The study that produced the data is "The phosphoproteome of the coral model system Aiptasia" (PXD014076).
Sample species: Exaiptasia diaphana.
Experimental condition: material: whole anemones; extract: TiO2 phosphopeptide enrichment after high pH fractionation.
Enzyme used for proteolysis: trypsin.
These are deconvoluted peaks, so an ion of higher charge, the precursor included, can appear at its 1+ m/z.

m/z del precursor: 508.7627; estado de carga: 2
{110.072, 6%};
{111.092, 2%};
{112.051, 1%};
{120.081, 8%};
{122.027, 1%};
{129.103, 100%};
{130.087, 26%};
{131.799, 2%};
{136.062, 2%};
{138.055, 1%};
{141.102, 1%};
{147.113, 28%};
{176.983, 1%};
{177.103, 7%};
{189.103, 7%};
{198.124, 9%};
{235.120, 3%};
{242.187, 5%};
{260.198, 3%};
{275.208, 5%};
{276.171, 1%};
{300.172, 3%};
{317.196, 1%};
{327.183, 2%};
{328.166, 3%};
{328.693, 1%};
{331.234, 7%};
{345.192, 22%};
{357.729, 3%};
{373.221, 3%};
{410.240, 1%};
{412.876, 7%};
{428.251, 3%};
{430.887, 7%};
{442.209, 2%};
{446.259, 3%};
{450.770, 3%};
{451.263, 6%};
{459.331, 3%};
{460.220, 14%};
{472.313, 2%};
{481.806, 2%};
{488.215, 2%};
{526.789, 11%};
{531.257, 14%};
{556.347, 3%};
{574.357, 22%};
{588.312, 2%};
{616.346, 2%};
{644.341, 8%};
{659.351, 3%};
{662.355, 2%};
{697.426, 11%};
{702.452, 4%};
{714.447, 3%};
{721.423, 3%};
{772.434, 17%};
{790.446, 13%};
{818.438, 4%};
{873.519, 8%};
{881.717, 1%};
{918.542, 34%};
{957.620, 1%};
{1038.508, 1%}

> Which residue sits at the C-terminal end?
K, lysine.

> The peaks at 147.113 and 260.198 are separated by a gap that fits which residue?
They sit 113.085 apart, and that matches leucine or isoleucine (L/I) (residue mass 113.084).

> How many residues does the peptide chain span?
It has 8 residues.

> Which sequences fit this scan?
KS[Phospho]FKDALK
Assignment confidence: fairly high

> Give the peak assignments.
y1-H2O (129.103), y1 (147.113), y1-NH3 (130.087), y5 (574.357), b3-H3PO4 (345.192), b7-H3PO4 (772.434), y7-H3PO4 (790.446), b2-H3PO4 (198.124), imm. F (120.081), y3 (331.234), y2-H2O (242.187), y4 (446.259), y4-H2O (428.251), y2 (260.198), b6-H3PO4 (659.351), y5-H2O (556.347), y6 (721.423), b5-H3PO4 (588.312)

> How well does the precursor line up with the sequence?
theoretical_mz=508.7625; error=+0.5 ppm.

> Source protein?
Class II aldolase/adducin N-terminal domain-containing protein (A0A913WXE9), residues 588 to 595.

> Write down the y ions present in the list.
y1, y2, y3, y4, y5 and y6.

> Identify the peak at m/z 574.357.
For m/z 574.357, the assignment is y5: the last 5 residues (KDALK), charge 1+.